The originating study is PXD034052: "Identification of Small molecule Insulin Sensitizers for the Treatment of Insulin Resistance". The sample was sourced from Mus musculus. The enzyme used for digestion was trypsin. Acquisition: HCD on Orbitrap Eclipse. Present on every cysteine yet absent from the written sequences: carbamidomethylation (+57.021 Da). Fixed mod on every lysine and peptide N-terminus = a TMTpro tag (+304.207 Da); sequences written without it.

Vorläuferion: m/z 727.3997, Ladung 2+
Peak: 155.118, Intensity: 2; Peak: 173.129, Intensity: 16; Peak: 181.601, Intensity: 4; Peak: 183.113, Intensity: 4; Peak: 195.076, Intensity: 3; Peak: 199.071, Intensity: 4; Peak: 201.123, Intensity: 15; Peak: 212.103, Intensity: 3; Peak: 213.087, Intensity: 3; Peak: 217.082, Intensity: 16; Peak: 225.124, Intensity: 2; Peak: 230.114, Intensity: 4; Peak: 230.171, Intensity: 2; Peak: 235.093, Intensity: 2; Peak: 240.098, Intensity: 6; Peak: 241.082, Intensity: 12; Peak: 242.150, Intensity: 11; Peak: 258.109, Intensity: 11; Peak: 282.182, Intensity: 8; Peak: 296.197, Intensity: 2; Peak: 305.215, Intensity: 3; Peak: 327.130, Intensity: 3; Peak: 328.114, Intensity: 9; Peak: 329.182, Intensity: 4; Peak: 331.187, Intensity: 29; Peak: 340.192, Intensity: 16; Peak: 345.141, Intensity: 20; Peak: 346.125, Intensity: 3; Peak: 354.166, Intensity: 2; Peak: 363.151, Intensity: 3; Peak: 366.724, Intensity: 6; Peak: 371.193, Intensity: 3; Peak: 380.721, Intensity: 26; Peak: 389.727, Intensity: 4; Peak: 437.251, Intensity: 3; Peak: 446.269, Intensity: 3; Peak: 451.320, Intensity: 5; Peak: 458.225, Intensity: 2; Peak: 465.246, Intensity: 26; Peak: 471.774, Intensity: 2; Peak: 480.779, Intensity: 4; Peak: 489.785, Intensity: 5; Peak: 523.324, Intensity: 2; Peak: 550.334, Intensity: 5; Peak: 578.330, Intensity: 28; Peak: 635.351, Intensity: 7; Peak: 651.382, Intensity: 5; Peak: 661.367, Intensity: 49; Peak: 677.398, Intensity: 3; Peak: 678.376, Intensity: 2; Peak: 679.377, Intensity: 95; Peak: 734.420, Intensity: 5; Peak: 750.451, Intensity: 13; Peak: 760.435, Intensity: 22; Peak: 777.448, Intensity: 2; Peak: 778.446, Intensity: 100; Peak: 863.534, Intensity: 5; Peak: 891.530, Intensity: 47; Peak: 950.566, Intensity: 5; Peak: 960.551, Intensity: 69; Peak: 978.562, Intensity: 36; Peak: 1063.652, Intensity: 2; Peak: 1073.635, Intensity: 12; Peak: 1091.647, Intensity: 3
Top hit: CLTVLSLQES (99%)
Elemental formula: C56[13C]7H109N13[15N]2O21S; Precursor mass error: +2.0 ppm; Share of listed intensity explained: 78%; Bond coverage: 8 of 9; Source protein: Filamin-B (Flnb, Q80X90); Position in protein: 2289-2298; Species: Mus musculus; Precursor neutral mass: 1452.785 Da
Peaks accounted for:
m/z 235.093: y2 +ES
m/z 363.151: y3 +Q
m/z 465.246: b1 +C
m/z 578.330: b2 +L
m/z 679.377: b3 +T
m/z 778.446: b4 +V
m/z 891.530: b5 +L
m/z 978.562: b6 +S
m/z 1091.647: b7 +L
m/z 217.082: y2-H2O
m/z 345.141: y3-H2O
m/z 346.125: y3-NH3
m/z 458.225: y4-H2O
m/z 661.367: b3-H2O
m/z 760.435: b4-H2O
m/z 960.551: b6-H2O
m/z 1073.635: b7-H2O
m/z 437.251: a1
m/z 550.334: a2
m/z 651.382: a3
m/z 750.451: a4
m/z 863.534: a5
m/z 950.566: a6
m/z 1063.652: a7
m/z 173.129: internal TV-CO
m/z 183.113: internal TV-H2O
m/z 201.123: internal TV
m/z 230.114: internal QE-CO
m/z 240.098: internal QE-H2O
m/z 242.150: internal LQ
m/z 258.109: internal QE
m/z 329.182: internal SLQ
m/z 371.193: internal LQE
m/z 305.215: intact tag